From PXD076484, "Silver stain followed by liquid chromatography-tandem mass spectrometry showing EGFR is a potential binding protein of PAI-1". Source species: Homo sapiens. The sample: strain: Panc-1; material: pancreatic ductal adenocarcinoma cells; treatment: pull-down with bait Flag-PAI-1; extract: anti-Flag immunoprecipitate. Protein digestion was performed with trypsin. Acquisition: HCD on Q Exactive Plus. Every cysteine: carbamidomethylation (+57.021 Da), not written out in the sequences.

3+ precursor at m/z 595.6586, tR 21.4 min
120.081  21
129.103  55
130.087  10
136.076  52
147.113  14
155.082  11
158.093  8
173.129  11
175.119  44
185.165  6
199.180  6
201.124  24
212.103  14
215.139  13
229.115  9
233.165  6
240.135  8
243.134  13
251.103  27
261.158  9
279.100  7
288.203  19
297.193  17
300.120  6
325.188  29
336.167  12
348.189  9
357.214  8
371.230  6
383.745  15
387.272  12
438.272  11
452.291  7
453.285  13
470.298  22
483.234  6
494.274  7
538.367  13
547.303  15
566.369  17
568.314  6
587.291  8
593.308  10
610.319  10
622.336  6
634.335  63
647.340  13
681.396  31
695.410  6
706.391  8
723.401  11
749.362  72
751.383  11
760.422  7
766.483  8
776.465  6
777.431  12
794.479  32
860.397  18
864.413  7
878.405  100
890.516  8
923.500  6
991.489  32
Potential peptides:
  VEKIPGGIIEDSCVLR: 99%
Modified residues: only the fixed ones
Formula: C77H133N21O25S
Theoretical neutral mass: 1783.9502 Da
Intensity explained: 57%
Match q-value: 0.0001
Taxon: Homo sapiens
Measured neutral mass: 1783.954 Da
Stretches of unproven order: V1-E2, P5-G7
Annotation: 175.119: y1, 288.203: y2, 387.272: y3, 547.303: y4, 634.335: y5, 749.362: y6, 878.405: y7, 991.489: y8, 229.115: b2, 357.214: b3, 470.298: b4, 681.396: b7, 794.479: b8, 158.093: y1-17, 860.397: y7-18, 452.291: b4-18, 776.465: b8-18, 201.124: a2, 766.483: a8, 155.082: internal PG, 212.103: internal PGG, 215.139: internal IE-28, 243.134: internal IE, 325.188: internal IPGG, 371.230: internal EKI, 438.272: internal PGGII